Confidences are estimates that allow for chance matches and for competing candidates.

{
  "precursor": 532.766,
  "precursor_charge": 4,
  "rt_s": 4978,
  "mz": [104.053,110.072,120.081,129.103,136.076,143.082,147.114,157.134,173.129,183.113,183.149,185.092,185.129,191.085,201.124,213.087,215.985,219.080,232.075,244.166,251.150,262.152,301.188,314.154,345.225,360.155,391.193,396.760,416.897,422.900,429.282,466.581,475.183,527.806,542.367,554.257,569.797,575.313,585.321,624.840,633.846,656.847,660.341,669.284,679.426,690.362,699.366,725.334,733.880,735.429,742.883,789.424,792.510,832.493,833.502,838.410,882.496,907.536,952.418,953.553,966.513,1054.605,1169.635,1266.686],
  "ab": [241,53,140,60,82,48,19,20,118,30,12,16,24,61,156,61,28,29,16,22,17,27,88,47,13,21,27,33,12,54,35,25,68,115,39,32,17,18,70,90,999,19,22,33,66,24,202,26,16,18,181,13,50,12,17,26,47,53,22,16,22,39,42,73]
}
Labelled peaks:
262.152,y2
391.193,y3
554.257,y4
669.284,y5
575.313,b9^2
656.847,b10^2
110.072,imm. H
120.081,imm. F
136.076,imm. Y
Putative peptide: LKHFHPLFEYFDYESR - probable
Modifications: none | Formula: C103H138N24O26 | Explained intensity: 10% | Cleavages seen: 6 of 15 | Measured neutral mass: 2127.035 Da

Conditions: Material from Mus musculus was analysed. The sample: genotype: wild type; health: healthy. Protease used: trypsin. The peptide ions were fragmented by HCD; the mass spectrometer was Q Exactive HF-X.